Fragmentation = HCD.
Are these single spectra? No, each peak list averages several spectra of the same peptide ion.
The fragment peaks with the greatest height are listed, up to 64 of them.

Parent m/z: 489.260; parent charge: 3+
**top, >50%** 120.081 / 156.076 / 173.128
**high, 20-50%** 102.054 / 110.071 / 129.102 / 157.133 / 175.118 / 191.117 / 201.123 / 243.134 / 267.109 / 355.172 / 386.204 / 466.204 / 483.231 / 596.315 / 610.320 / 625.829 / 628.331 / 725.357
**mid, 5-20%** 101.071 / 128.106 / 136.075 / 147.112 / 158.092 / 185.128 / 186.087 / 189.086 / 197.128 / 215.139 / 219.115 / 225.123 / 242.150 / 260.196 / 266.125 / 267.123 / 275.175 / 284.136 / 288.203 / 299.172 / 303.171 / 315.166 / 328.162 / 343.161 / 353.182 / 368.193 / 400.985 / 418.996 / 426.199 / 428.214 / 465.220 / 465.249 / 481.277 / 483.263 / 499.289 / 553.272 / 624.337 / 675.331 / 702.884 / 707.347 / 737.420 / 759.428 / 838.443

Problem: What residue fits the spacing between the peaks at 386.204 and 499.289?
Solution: The observed gap, 113.085, agrees with the residue mass of leucine or isoleucine (L/I), 113.084.

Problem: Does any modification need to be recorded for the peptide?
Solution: No reportable modification.

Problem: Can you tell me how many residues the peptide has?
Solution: Peptide length = 13 residues.

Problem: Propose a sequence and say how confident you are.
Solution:
* TVNALEIELQAQH, very high, 99%

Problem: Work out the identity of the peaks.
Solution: {"156.08": "y_1 +H", "284.14": "y_2 +Q", "355.17": "y_3 +A", "483.23": "y_4 +Q", "596.32": "y_5 +L", "725.36": "y_6 +E", "838.44": "y_7 +I", "201.12": "b_2 +TV", "315.17": "b_3 +N", "386.20": "b_4 +A", "499.29": "b_5 +L", "628.33": "b_6 +E", "266.13": "y_2-H2O", "267.11": "y_2-NH3", "465.22": "y_4-H2O", "466.20": "y_4-NH3", "707.35": "y_6-H2O", "368.19": "b_4-H2O", "481.28": "b_5-H2O", "610.32": "b_6-H2O", "173.13": "a_2", "157.13": "int. AL-CO", "158.09": "int. NA-CO", "185.13": "int. AL", "186.09": "int. NA", "215.14": "int. LE-CO", "225.12": "int. LE-H2O", "242.15": "int. LQ", "243.13": "int. LE", "299.17": "int. NAL", "328.16": "int. QAQ", "428.21": "int. NALE", "101.07": "imm. Q", "102.05": "imm. E", "110.07": "imm. H"}

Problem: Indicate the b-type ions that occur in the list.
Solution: b2, b3, b4, b5 and b6.

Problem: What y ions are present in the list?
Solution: y1, y2, y3, y4, y5, y6 and y7.